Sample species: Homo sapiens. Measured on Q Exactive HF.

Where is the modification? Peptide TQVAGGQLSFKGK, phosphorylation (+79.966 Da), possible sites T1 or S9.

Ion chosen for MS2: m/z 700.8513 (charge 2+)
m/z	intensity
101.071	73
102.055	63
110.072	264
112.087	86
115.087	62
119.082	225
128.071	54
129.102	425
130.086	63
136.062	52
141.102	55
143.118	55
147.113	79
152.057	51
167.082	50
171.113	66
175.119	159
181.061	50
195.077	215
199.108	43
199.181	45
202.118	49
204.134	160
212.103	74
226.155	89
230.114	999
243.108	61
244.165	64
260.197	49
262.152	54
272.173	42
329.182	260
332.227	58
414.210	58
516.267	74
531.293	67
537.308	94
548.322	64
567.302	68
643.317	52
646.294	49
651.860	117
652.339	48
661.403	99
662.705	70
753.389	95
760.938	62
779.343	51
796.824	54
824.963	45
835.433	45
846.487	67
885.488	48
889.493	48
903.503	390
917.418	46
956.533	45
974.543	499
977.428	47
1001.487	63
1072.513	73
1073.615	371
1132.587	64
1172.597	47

Checked against b2 at 230.114, b3 at 329.182 and y10 at 1072.513: S9 fits, no fit for T1. Answer: S9 (TQVAGGQLS(+79.97)FKGK).

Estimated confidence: firm
Fragment annotation:
101.071,imm(Q)
129.102,y1-H2O
130.086,y1-NH3
143.118,int(VA-CO)
147.113,y1
171.113,int(VA)
202.118,a2
204.134,y2
212.103,b2-H2O
230.114,b2
243.108,int(GGQ)
329.182,b3
332.227,y3
537.308,y11-H3PO4++
548.322,y5-H3PO4
646.294,y5
651.860,prec-H3PO4++
661.403,y6-H3PO4
846.487,y8-H3PO4
903.503,y9-H3PO4
974.543,y10-H3PO4
1001.487,y9
1072.513,y10
1073.615,y11-H3PO4